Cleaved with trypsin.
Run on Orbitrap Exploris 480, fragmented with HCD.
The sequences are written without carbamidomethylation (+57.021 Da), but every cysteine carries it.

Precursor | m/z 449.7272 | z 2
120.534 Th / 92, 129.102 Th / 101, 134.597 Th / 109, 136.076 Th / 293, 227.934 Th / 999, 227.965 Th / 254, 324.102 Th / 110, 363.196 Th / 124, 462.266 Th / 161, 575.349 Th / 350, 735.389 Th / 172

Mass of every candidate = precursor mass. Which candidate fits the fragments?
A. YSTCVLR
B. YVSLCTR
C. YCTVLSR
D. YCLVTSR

D, YCLVTSR. b and y ions matched: 1 for A, 1 for B, 3 for C and 5 for D.

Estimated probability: 0.99
Fragment annotation: 575.349 is y5+, 136.076 is Y immonium, 735.389 is y6+, 462.266 is y4+, 363.196 is y3+, 324.102 is b2+